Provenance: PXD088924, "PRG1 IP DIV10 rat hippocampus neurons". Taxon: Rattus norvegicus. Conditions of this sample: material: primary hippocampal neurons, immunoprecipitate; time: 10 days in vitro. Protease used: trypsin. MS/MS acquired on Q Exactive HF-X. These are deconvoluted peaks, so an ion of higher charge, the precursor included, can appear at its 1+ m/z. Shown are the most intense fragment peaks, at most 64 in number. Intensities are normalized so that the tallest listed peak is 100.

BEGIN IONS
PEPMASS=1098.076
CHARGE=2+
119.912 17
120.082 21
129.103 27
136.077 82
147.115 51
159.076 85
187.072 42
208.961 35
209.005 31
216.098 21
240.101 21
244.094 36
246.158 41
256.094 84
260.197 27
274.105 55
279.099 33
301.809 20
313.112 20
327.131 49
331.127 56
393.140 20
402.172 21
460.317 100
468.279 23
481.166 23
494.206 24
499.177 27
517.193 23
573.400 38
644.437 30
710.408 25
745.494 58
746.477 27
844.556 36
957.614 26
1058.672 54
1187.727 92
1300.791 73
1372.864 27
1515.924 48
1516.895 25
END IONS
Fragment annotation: 147.115 = y1, 260.197 = y2, 460.317 = y4, 573.400 = y5, 644.437 = y6, 745.494 = y7, 844.556 = y8, 1058.672 = y10, 1187.727 = y11, 1300.791 = y12, 1515.924 = y15, 187.072 = b2, 274.105 = b3, 402.172 = b5, 517.193 = b6, 129.103 = y1-H2O, 256.094 = b3-H2O, 327.131 = b4-H2O, 499.177 = b6-H2O, 159.076 = a2, 216.098 = int. SAG, 244.094 = int. AGD, 279.099 = int. DY, 331.127 = int. SAGD, 393.140 = int. GDYG, 136.077 = imm. Y
Ranked matches:
* DASAGDYGSAIETLVTAISLIK | 99%
Modified residues: none
Elemental formula: C96H159N23O35
Backbone bonds with an ion: 15 of 21
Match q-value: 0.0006
From protein: Cleavage and polyadenylation specificity factor subunit 6 (Cpsf6, A6IGS9)
Protein positions: 472-493
Organism: Rattus norvegicus
Measured neutral mass: 2194.137 Da